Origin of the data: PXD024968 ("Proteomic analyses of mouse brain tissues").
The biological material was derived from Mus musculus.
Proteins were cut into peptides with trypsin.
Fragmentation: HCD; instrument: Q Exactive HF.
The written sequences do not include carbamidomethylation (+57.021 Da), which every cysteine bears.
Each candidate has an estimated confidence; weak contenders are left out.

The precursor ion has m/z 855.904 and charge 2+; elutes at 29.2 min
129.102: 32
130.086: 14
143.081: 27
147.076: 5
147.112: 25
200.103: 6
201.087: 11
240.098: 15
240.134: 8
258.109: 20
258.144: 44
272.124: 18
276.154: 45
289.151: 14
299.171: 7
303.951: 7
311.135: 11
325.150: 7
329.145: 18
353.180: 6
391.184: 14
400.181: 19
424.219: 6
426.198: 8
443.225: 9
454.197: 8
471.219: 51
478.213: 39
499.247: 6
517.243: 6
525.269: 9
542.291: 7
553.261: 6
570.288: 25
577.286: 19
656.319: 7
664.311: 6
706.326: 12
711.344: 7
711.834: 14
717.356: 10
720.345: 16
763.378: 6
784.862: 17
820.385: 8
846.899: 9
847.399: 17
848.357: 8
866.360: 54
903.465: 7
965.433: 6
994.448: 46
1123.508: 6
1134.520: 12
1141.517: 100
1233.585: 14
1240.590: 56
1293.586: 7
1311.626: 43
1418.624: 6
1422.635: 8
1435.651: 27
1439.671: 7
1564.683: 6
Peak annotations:
y1-H2O: 129.102
y1-NH3: 130.086
b2: 143.081
y1: 147.112
QA internal: 200.103
AE internal: 201.087
EQ-H2O internal: 240.098
EQ internal: 258.109
y2-H2O: 258.144
b3: 272.124
y2: 276.154
QAV internal: 299.171
AEQ-H2O internal: 311.135
AEQ internal: 329.145
y3: 391.184
b4: 400.181
a5: 443.225
b5-NH3: 454.197
b5: 471.219
y4: 478.213
KCEV internal: 517.243
a6: 542.291
b6-NH3: 553.261
b6: 570.288
y5: 577.286
y11(2+): 656.319
y6: 706.326
y12-H2O(2+): 711.344
y12-NH3(2+): 711.834
b7: 717.356
y12(2+): 720.345
y13(2+): 784.862
y14(2+): 820.385
precursor-H2O(2+): 846.899
precursor-NH3(2+): 847.399
y7-H2O: 848.357
y7: 866.360
y8: 994.448
y9-H2O: 1123.508
b10: 1134.520
y9: 1141.517
b11: 1233.585
y10: 1240.590
y11: 1311.626
b13-NH3: 1418.624
b13: 1435.651
y12: 1439.671
b14: 1564.683
Match: AAEQAVFKCEVSDEK (0.99)
Chemical formula: C72H115N19O27S | Monoisotopic mass: 1709.7931 Da | Share of listed intensity explained: 90% | Cleavages seen: 14 of 14 | Species: Mus musculus